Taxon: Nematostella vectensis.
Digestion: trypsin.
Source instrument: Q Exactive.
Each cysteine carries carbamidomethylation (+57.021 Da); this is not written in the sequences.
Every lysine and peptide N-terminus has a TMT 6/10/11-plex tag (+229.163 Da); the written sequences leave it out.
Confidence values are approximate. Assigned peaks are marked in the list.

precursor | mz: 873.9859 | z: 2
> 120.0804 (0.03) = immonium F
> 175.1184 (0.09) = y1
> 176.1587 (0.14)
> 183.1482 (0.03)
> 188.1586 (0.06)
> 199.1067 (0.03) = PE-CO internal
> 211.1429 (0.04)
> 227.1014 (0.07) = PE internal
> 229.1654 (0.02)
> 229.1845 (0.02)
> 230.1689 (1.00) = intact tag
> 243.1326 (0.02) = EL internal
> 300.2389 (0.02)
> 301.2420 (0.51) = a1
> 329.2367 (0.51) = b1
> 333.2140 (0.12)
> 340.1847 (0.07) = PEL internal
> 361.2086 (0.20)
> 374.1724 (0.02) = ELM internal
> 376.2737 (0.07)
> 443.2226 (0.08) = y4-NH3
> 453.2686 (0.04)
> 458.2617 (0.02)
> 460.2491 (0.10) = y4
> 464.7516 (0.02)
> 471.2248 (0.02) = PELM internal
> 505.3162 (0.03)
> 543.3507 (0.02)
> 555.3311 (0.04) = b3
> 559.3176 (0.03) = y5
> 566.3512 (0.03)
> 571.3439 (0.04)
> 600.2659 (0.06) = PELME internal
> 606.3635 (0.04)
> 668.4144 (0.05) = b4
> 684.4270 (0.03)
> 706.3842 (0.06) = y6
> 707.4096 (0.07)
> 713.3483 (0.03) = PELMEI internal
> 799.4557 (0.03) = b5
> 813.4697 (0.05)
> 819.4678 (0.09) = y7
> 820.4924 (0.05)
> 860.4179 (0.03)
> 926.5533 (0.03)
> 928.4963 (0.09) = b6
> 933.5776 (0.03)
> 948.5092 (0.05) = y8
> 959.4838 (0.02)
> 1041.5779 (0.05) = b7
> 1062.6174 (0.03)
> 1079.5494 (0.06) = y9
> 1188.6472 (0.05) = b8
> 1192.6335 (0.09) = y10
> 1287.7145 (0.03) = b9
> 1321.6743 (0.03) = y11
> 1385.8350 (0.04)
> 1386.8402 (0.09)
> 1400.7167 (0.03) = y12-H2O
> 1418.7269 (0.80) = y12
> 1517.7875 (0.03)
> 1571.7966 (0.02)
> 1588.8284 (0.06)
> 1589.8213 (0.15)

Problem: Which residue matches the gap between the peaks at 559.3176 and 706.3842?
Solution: Measured gap 147.0666 versus residue mass 147.0684: a match to phenylalanine (F).

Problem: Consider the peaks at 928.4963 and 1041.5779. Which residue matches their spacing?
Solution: A residue mass of 113.0841, that of leucine or isoleucine (L/I), matches the observed gap of 113.0816.

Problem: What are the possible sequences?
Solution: VPELMEIFVPSTR
Confidence: 99%

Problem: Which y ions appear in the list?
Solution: y1, y4, y5, y6, y7, y8, y9, y10, y11 and y12.

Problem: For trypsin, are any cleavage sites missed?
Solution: Zero missed sites.

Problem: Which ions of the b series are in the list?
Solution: b1, b3, b4, b5, b6, b7, b8 and b9.